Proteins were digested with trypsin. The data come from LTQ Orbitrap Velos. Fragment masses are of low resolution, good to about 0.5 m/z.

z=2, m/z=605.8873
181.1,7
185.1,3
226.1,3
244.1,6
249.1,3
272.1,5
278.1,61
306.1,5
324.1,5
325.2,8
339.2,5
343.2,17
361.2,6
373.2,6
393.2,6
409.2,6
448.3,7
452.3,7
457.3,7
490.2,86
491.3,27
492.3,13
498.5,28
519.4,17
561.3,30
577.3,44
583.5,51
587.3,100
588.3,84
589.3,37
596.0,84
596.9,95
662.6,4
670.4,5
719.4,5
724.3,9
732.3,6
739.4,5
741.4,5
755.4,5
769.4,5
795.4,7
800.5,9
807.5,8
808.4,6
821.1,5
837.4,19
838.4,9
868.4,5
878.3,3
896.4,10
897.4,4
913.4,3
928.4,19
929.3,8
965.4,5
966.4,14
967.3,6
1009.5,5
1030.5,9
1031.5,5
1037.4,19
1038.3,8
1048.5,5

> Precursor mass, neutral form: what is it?
1209.760 Da, calculated as (m/z − 1.00728) × 2.

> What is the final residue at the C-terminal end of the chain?
The residue is arginine (R).

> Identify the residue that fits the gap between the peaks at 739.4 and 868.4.
Taking the difference yields 129.0, in agreement with glutamate (E), residue mass 129.0.

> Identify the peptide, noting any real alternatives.
AIITALGVER[+6.0201]R[+6.0201] (0.99)

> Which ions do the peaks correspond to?
181.1 is y1, 185.1 is b2, 325.2 is y2-H2O, 343.2 is y2, 452.3 is b5-H2O, 457.3 is y8 2+, 561.3 is y10-H2O 2+, 583.5 is b6, 596.9 is parent-H2O 2+, 724.3 is y6-NH3, 739.4 is b8, 741.4 is y6, 795.4 is y7-NH3, 868.4 is b9, 896.4 is y8-NH3, 897.4 is y8-NH3 isotope, 913.4 is y8, 1009.5 is y9-NH3, 1030.5 is b10, 1031.5 is b10 isotope

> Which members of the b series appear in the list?
b2, b6, b8, b9 and b10.

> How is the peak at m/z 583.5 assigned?
mz=583.5; ion=b6; description=the first 6 residues (AIITAL), charge 1+

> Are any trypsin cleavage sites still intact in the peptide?
It has none.

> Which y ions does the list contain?
y1, y2, y6 and y8.